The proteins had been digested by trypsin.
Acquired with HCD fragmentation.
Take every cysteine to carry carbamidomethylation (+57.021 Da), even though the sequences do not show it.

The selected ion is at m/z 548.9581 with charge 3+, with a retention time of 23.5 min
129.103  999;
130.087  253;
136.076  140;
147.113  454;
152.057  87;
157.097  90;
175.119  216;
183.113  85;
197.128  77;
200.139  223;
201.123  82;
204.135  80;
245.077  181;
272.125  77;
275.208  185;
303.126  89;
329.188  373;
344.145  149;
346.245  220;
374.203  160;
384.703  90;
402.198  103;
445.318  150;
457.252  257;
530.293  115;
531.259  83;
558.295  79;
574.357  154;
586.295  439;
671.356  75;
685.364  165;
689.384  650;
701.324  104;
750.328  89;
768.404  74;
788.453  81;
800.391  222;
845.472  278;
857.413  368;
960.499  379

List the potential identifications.
RKGDEVDGVDEVAKK
Confidence: 99%

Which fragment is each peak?
129.103 -> y1-H2O; 130.087 -> y1-NH3; 147.113 -> y1; 157.097 -> internal-GV; 200.139 -> internal-AK; 245.077 -> internal-DE; 272.125 -> internal-VDG; 275.208 -> y2; 344.145 -> internal-DEV; 346.245 -> y3; 445.318 -> y4; 457.252 -> b4; 530.293 -> y10++; 574.357 -> y5; 586.295 -> b5; 685.364 -> b6; 689.384 -> y6; 788.453 -> y7; 800.391 -> b7; 845.472 -> y8; 857.413 -> b8; 960.499 -> y9

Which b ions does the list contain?
b4, b5, b6, b7 and b8.